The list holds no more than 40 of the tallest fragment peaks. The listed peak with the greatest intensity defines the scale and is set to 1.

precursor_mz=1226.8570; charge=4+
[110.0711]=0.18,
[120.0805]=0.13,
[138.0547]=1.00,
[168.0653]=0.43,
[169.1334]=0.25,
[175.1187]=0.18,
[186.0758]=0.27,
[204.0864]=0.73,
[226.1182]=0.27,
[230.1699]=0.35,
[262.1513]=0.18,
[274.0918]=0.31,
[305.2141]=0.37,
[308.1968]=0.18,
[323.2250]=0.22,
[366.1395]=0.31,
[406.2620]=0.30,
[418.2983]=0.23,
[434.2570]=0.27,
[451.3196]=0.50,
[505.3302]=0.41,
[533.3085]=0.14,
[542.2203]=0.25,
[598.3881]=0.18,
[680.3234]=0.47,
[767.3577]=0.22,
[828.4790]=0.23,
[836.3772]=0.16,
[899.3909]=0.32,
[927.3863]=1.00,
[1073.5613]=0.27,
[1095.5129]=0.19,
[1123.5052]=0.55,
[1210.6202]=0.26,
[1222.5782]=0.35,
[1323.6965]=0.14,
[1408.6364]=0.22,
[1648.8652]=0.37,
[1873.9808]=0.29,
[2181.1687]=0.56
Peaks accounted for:
110.0711: H immonium
120.0805: F immonium
226.1182: internal-PQ
305.2141: cleaved tag
308.1968: internal-PPL
406.2620: a1
434.2570: b1
451.3196: y1
533.3085: internal-PPLPQ
542.2203: internal-PSQND
598.3881: y2
680.3234: b3
767.3577: b4
828.4790: y4
899.3909: a5
927.3863: b5
1073.5613: y6
1095.5129: a7
1123.5052: b7
1210.6202: y7
1222.5782: b8
1323.6965: y8
1408.6364: b10
1648.8652: y11
1873.9808: y13
2181.1687: y16
Top candidate: (+304.21)-EMDSC(+57.02)PVVGEFPSQNDINLSEAPPLPQPEVIHNMTEFK(+304.21) (confidence 90%)
Chemical formula: C203[13C]14H337N49[15N]4O69S3 | Theoretical neutral mass: 4903.4004 Da | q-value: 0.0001 | Protein: Insulin-degrading enzyme (Ide, Q9JHR7) | Protein positions: 962-999 | Residues the ladder does not order: M2-D3, P6-V7, G9-E10, F11-A22, P23-L25, P26-Q27, P28-V30, N33-M34, T35-E36

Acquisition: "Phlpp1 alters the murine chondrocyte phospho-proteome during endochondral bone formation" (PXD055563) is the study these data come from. The sample was taken from Mus musculus. Sample conditions: material: chondrocytes; extract: total protein (unenriched); fraction: 08. Proteins were subjected to digestion with trypsin. Tandem mass spectra were obtained on Orbitrap Fusion Lumos.